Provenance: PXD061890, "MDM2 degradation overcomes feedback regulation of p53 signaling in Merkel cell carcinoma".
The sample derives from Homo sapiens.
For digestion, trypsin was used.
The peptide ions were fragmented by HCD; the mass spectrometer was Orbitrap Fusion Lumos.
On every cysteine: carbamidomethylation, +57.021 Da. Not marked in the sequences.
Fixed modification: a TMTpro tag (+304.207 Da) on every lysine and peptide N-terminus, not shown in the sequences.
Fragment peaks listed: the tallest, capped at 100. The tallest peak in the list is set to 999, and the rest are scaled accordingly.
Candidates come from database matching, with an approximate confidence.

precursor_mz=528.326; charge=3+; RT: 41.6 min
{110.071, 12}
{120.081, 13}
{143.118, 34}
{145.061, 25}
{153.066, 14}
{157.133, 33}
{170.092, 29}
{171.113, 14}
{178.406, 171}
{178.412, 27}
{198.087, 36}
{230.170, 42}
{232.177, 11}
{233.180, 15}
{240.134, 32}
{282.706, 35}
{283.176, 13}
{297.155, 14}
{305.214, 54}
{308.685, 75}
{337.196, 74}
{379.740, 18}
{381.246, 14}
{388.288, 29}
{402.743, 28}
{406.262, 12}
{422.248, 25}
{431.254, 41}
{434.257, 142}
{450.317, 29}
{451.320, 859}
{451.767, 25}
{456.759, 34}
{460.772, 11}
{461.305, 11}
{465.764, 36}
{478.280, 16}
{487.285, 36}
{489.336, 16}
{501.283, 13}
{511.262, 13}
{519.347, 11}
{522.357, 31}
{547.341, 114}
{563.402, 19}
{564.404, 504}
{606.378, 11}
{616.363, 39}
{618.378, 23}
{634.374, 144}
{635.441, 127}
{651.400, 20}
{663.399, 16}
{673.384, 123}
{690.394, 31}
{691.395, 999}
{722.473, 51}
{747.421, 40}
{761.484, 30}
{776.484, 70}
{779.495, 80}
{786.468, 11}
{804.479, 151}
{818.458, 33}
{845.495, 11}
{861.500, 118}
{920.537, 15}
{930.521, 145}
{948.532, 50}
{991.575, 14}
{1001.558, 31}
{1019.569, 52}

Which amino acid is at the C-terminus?
K = lysine.

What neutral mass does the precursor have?
The calculation (m/z − 1.00728) × 3 returns 1581.956 Da.

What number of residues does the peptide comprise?
A total of 10 residues.

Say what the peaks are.
451.320  y1+
564.404  y2+
282.706  y2++
635.441  y3+
722.473  y4+
779.495  y5+
434.257  b1+
547.341  b2+
634.374  b3+
691.395  b4+
804.479  b5+
861.500  b6+
948.532  b7+
1019.569  b8+
761.484  y5-H2O+
381.246  y5-H2O++
616.363  b3-H2O+
673.384  b4-H2O+
786.468  b5-H2O+
930.521  b7-H2O+
1001.558  b8-H2O+
406.262  a1+
519.347  a2+
606.378  a3+
663.399  a4+
776.484  a5+
920.537  a7+
991.575  a8+
143.118  int GL-CO
145.061  int SG
171.113  int GL
305.214  intact tag

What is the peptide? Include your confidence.
ELSGLGSALK
Estimated probability: 99%

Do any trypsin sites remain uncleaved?
No.